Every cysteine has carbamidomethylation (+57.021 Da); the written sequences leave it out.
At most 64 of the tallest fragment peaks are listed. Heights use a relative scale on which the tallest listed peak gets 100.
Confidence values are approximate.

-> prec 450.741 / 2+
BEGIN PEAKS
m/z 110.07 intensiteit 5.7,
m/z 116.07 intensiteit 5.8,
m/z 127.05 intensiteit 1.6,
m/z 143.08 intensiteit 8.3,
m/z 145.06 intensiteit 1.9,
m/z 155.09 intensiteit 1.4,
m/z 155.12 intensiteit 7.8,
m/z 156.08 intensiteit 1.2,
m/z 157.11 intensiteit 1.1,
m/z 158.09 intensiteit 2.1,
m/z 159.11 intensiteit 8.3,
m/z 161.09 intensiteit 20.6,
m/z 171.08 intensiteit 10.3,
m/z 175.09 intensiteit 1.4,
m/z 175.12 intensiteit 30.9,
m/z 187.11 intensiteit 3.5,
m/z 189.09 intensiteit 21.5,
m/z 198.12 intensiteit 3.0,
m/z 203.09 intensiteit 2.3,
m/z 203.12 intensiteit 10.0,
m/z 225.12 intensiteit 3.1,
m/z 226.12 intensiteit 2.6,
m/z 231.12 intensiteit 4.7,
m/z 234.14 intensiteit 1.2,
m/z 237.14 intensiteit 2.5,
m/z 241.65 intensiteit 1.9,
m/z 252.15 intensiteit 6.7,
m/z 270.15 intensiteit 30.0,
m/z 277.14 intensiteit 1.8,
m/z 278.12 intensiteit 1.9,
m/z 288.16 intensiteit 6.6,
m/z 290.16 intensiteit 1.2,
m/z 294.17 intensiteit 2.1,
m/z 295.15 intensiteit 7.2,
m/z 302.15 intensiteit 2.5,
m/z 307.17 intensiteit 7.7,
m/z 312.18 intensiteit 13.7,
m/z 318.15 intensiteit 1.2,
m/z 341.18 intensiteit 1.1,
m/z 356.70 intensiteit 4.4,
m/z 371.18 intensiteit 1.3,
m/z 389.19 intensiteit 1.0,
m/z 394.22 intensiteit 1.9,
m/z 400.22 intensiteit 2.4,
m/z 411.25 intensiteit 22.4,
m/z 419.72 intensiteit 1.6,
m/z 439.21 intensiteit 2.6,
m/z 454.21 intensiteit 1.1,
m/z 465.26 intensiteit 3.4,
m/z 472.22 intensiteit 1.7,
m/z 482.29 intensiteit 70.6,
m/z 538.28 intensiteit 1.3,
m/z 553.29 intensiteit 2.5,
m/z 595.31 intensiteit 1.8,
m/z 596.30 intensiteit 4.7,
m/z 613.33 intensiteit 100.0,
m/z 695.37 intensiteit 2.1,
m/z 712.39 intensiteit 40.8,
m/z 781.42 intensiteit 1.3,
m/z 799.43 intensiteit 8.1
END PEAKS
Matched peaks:
175.12 y1
312.18 y2
411.25 y3
482.29 y4
241.65 y4^2
613.33 y5
307.17 y5^2
712.39 y6
356.70 y6^2
799.43 y7
400.22 y7^2
189.09 b2
288.16 b3
157.11 y1-H2O
158.09 y1-NH3
294.17 y2-H2O
295.15 y2-NH3
394.22 y3-NH3
465.26 y4-NH3
596.30 y5-NH3
695.37 y6-NH3
781.42 y7-H2O
171.08 b2-H2O
270.15 b3-H2O
472.22 b5-H2O
161.09 a2
159.11 internal SV-CO
175.09 internal MA-CO
187.11 internal SV
203.09 internal MA
203.12 internal VM-CO
231.12 internal VM
237.14 internal VH
302.15 internal VMA
318.15 internal SVM
389.19 internal SVMA
439.21 internal MAVH
110.07 Imm-H
Peptide call: TSVMAVHR
Chance of being right: 99%
Elemental formula: C37H65N13O11S; Calculated mass: 899.4647 Da; Bonds covered: 7 of 7; Source protein: BBSome complex member BBS5 (BBS5, Q8N3I7); Taxon: Homo sapiens; Neutral mass: 899.467 Da

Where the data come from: Species: Homo sapiens. Fragmentation technique: HCD.